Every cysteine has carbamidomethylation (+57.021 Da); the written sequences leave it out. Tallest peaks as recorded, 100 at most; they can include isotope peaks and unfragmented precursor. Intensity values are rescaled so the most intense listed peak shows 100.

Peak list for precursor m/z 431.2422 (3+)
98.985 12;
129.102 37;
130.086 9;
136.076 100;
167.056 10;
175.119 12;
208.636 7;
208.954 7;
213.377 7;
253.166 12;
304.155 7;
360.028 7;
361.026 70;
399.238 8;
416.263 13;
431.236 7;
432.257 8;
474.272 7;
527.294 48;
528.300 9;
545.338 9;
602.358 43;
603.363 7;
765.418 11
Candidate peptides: {"LREQYGIREK": "90%"}
Theoretical neutral mass: 1290.7044 Da; Mass error: +0.3 ppm; Share of listed intensity explained: 63%; Bonds covered: 4 of 9; Observed mass: 1290.705 Da
Ions assigned: 545.338 = y4; 602.358 = y5; 765.418 = y6; 399.238 = b3; 527.294 = b4; 129.102 = y1-H2O; 130.086 = y1-NH3; 253.166 = b2-NH3; 136.076 = imm Y; 528.300 = b4 13C; 603.363 = y5 13C

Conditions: Organism of origin: Microbacterium sp. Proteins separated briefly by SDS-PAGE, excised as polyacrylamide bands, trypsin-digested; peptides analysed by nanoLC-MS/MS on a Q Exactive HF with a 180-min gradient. Sample conditions: strain: Viu2A. Protease used: trypsin. Note that the instrument was Q Exactive HF.